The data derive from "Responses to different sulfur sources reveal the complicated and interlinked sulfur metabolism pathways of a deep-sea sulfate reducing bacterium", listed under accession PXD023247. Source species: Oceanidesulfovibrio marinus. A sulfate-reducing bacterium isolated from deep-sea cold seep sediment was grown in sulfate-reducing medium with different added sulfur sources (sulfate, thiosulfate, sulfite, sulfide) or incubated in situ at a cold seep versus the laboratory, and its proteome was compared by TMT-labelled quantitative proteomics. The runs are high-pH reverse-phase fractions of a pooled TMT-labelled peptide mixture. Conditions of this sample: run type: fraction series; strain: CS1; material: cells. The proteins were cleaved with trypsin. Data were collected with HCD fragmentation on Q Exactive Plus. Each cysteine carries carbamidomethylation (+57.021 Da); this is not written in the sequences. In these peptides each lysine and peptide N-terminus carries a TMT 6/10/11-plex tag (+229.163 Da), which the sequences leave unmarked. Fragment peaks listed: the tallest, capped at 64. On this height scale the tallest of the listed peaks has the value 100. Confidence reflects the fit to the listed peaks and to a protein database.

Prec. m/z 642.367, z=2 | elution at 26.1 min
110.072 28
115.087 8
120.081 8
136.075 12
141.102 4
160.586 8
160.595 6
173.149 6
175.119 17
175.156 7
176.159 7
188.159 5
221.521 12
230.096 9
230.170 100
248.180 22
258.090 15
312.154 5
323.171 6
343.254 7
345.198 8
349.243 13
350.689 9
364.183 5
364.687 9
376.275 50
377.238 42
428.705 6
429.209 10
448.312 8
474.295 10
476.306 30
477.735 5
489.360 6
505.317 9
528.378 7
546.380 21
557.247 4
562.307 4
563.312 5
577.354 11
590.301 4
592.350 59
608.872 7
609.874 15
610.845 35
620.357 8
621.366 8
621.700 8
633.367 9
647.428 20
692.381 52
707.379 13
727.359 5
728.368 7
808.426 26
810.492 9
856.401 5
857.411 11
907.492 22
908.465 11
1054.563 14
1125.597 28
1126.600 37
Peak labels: 376.275 y(1), 592.350 y(3), 707.379 y(4), 577.354 b(3), 692.381 b(4), 136.075 imm Y, 230.170 whole tag
Candidate: AIYDESK
How sure: fair
Neutral mass: 1282.719 Da